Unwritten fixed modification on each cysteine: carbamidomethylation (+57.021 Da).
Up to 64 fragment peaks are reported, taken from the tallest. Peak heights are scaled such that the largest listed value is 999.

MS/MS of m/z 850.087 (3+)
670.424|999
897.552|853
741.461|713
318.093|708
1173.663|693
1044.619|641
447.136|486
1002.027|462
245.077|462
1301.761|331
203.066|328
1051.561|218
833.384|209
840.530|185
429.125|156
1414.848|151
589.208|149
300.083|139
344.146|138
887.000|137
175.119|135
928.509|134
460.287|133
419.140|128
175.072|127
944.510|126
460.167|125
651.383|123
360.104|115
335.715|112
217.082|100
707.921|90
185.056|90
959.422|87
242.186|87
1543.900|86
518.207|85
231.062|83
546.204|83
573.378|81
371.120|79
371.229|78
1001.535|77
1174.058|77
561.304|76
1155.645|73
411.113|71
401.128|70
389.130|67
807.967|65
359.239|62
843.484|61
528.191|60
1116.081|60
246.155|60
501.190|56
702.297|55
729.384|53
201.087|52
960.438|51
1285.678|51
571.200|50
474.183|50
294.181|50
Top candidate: SDDEVDDSAAELKQ[Deamidated]FGVAPLTIAR
Est. probability: 0.99
Modifications: deamidation on Q14
Calculated monoisotopic mass: 2547.2340 Da
Backbone bonds with an ion: 20 of 23
Stretches of unproven order: S1-D2, A10-E11, P19-L20
Annotation:
- y1 +R, 175.12
- y2 +A, 246.16
- y3 +I, 359.24
- y4 +T, 460.29
- y6 +PL, 670.42
- y6^2+, 335.72
- y7 +A, 741.46
- y8 +V, 840.53
- y9 +G, 897.55
- y10 +F, 1044.62
- y11 +Q[Deamidated], 1173.66
- y12 +K, 1301.76
- y12^2+, 651.38
- y13 +L, 1414.85
- y13^2+, 707.92
- y15^2+ +AE, 807.97
- y16^2+ +A, 843.48
- y17^2+ +S, 887.00
- y18^2+ +D, 944.51
- y19^2+ +D, 1002.03
- y20^2+ +V, 1051.56
- y21^2+ +E, 1116.08
- b2 +SD, 203.07
- b3 +D, 318.09
- b4 +E, 447.14
- b5 +V, 546.20
- y11-H2O, 1155.65
- b2-H2O, 185.06
- b3-H2O, 300.08
- b4-H2O, 429.13
- b5-H2O, 528.19
- a2, 175.07
- a4, 419.14
- a5, 518.21
- internal AE, 201.09
- internal DE-CO, 217.08
- internal DD, 231.06
- internal LK, 242.19
- internal DE, 245.08
- internal DEV, 344.15
- internal DDE, 360.10
- internal ELK, 371.23
- internal DDSA, 389.13

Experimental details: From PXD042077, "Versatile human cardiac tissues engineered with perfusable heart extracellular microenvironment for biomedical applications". The sample under study is from Sus scrofa domesticus. The sample: material: decellularized heart extracellular matrix hydrogel. The digesting enzyme was trypsin. Setup: Q Exactive HF, HCD.